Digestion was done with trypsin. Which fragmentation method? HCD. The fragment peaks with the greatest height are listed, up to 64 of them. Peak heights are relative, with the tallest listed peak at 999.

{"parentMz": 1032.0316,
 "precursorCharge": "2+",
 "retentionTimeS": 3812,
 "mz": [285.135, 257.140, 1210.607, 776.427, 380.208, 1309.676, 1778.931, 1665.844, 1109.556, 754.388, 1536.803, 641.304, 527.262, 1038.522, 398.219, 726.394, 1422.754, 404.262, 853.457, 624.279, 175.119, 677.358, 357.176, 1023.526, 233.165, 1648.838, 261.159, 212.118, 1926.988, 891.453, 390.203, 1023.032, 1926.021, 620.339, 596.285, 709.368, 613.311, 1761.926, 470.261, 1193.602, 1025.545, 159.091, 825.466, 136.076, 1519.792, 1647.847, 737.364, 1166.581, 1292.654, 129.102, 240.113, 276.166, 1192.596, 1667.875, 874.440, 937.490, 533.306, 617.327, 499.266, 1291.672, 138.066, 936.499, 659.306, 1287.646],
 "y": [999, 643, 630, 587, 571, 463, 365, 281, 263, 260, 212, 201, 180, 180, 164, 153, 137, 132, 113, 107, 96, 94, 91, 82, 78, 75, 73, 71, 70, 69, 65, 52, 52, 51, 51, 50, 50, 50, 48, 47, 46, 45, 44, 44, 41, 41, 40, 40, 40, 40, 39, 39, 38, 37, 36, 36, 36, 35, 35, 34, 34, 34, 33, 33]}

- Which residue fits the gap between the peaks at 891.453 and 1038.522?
  Delta = 147.069; match: phenylalanine (F) (residue mass 147.068).

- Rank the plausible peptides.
  HFLENLVTAFDVGSEKTR (99%)

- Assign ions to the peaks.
  175.119 is y1, 233.165 is int(FL-CO), 257.140 is a2, 261.159 is int(FL), 276.166 is y2, 285.135 is b2, 357.176 is int(LEN), 380.208 is b3-H2O, 390.203 is int(FLE), 398.219 is b3, 404.262 is y3, 470.261 is int(LENL), 499.266 is a4, 527.262 is b4, 533.306 is y4, 613.311 is a5, 620.339 is y5, 624.279 is b5-NH3, 641.304 is b5, 677.358 is y6, 726.394 is a6, 737.364 is b6-NH3, 754.388 is b6, 776.427 is y7, 825.466 is a7, 853.457 is b7, 891.453 is y8, 936.499 is b8-H2O, 1023.032 is precursor-H2O 2+, 1023.526 is precursor-NH3 2+, 1025.545 is b9, 1038.522 is y9, 1109.556 is y10, 1192.596 is y11-H2O, 1193.602 is y11-H2O isotope, 1210.607 is y11, 1287.646 is b11, 1291.672 is y12-H2O, 1292.654 is y12-NH3, 1309.676 is y12, 1422.754 is y13, 1536.803 is y14, 1647.847 is y15-H2O, 1648.838 is y15-H2O isotope, 1665.844 is y15, 1778.931 is y16

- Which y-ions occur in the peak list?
  y1, y2, y3, y4, y5, y6, y7, y8, y9, y10, y11, y12, y13, y14, y15 and y16.

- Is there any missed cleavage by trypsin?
  1, located after K16.

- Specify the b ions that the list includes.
  b2, b3, b4, b5, b6, b7, b9 and b11.

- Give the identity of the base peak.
  m/z 285.135 is due to b2, that is, the first 2 residues (HF), charge 1+.